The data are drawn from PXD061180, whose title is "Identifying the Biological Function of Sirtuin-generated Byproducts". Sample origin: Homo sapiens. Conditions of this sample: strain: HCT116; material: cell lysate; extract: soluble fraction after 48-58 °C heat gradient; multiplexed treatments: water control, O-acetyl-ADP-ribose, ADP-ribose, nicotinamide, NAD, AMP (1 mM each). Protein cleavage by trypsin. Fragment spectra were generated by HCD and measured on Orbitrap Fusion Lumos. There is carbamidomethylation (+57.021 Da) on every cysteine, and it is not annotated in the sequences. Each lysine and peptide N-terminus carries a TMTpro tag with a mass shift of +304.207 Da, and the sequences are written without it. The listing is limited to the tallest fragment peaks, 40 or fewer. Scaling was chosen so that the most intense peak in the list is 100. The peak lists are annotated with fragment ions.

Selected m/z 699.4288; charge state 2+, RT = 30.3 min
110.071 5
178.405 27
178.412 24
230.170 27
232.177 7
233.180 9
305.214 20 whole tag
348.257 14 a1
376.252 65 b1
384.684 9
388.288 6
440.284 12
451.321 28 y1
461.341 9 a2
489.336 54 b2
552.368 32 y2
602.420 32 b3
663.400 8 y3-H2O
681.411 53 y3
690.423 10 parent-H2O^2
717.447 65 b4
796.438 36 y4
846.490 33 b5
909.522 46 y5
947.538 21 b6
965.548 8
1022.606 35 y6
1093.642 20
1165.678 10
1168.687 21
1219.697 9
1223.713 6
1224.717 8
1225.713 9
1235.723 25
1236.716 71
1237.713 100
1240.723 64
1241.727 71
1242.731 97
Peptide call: AILDETK
Certainty: confident, 99%
Other contenders: none close
Theoretical neutral mass: 1396.8423 Da
Precursor error: +0.6 ppm
Protein match: Annexin A1 (ANXA1, P04083)
Position in protein: 326-332
Organism: Homo sapiens